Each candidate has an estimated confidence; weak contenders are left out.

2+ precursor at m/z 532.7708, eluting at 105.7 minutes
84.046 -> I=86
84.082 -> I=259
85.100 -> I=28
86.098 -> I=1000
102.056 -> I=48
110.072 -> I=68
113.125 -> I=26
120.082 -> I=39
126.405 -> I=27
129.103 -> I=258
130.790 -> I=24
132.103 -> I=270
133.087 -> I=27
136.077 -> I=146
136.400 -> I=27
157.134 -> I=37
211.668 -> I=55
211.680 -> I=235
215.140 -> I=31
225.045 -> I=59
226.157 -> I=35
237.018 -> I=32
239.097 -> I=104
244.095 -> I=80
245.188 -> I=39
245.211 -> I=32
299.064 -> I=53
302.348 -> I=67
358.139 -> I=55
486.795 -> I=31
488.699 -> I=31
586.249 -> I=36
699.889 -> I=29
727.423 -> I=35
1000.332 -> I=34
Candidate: NENLDYAIL - very high, 98%
PTMs: none
Theoretical neutral mass: 1063.5186 Da
Mass error: +7.9 ppm
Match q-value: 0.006
Taxon: Homo sapiens
Stretches of unproven order: N1-E2, L4-D5, Y6-A7
Peaks accounted for:
132.103,y1
245.188,y2
244.095,b2
358.139,b3
586.249,b5
84.046,imm(E-18)
86.098,imm(L/I)
102.056,imm(E)
136.077,imm(Y)

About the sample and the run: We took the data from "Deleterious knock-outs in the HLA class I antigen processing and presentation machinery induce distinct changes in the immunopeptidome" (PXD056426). Sample source (organism): Homo sapiens. Recorded for this sample: strain: HAP1; material: cultured cells; extract: HLA class I immunopeptides (W6/32 immunoprecipitation). Which protease was used? None; the peptides were measured undigested. Mass spectrometer Q Exactive HF, fragmentation HCD.